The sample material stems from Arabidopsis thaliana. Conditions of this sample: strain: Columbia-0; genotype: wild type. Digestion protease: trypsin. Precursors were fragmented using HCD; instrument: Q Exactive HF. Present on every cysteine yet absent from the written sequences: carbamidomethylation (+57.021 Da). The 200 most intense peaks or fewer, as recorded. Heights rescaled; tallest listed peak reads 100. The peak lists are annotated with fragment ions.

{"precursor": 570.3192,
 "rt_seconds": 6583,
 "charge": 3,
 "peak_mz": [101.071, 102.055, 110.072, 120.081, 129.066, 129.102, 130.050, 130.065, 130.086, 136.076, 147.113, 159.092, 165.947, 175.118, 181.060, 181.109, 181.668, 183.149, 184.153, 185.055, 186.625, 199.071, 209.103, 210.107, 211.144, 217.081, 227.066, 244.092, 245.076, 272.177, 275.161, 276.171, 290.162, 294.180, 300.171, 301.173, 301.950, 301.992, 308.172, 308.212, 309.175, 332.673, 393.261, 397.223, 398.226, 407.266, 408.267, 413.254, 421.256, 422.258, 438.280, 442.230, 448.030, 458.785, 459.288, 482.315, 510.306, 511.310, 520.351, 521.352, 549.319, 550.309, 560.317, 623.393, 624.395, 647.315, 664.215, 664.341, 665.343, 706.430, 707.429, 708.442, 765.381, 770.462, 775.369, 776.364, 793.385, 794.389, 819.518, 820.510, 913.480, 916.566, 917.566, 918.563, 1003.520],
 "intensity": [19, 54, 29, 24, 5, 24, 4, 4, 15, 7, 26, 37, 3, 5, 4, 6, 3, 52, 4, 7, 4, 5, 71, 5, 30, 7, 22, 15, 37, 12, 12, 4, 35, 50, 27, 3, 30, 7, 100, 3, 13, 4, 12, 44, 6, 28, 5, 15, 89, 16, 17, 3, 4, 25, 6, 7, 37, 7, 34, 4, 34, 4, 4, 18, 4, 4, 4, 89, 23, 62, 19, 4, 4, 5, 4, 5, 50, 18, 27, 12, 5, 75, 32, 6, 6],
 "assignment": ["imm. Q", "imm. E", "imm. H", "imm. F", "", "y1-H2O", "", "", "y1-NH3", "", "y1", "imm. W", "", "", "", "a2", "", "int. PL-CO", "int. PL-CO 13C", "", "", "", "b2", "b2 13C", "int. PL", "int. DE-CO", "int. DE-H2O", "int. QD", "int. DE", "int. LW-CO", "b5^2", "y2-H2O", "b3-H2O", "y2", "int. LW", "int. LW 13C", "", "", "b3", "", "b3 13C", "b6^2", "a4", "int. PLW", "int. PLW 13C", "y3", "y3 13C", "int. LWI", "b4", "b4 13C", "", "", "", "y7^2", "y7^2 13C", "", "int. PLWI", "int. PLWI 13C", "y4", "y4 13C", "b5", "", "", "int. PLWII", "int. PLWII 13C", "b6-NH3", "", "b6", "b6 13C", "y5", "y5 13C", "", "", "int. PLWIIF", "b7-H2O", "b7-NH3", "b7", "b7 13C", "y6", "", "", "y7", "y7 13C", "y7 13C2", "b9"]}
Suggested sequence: HAVIQDEPLWIIFK
ID confidence: high
PTMs: none
Mass error: +0.6 ppm
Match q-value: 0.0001
Measured neutral mass: 1707.936 Da